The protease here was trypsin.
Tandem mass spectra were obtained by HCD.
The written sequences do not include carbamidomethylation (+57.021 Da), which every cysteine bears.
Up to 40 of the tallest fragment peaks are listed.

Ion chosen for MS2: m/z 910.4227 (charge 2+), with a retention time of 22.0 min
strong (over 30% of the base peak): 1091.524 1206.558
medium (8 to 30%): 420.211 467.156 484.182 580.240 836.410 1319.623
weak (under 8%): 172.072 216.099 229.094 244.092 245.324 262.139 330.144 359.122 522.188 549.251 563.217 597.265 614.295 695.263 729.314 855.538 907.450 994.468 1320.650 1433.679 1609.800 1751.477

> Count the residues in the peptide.
18 residues.

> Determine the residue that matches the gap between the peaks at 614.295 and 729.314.
Observed 115.019, residue mass 115.027, matched to aspartate (D).

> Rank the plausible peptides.
1. GNTNNLDPSASSLESADK	firm

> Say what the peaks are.
y2 = 262.139 | y4 = 420.211 | y5 = 549.251 | y8 = 836.410 | y9 = 907.450 | y10 = 994.468 | y11 = 1091.524 | y12 = 1206.558 | y13 = 1319.623 | y14 = 1433.679 | b2 = 172.072 | b6 = 614.295 | b7 = 729.314 | b5-NH3 = 484.182 | b6-NH3 = 597.265 | internal-NT = 216.099 | internal-NN = 229.094 | internal-NTN = 330.144

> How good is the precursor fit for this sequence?
A theoretical m/z of 910.4189 puts the error at +4.2 ppm.